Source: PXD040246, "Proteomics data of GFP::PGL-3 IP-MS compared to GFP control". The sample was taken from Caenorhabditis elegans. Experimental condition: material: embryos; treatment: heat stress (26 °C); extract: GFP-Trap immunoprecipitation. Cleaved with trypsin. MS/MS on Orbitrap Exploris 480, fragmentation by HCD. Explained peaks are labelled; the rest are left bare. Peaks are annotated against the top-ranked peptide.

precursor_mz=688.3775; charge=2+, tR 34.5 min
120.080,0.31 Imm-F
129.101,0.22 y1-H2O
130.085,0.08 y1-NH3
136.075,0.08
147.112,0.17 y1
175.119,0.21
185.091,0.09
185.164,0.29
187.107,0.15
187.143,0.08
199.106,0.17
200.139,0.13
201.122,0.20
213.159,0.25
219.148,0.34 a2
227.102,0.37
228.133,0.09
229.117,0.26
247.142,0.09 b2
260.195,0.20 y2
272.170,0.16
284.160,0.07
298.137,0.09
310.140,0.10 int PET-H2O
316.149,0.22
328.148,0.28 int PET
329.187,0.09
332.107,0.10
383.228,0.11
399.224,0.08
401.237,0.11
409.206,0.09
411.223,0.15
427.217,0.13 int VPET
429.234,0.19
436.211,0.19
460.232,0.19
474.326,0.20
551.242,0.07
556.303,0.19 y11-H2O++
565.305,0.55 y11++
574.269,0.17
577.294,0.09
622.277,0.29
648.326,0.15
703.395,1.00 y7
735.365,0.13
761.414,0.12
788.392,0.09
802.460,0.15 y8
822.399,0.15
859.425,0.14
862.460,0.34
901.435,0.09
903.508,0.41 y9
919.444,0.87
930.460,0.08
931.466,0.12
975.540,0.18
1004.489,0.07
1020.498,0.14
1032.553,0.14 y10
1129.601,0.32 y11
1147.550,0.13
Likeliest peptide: FVPETVPASSTLK (0.99)
PTMs: none
Elemental formula: C63H102N14O20
Theoretical neutral mass: 1374.7395 Da
Error: +0.7 ppm
Bonds covered: 7 of 12
Protein match: Rab proteins geranylgeranyltransferase component A 1 (rep-1, Q9BKQ5)
Measured neutral mass: 1374.740 Da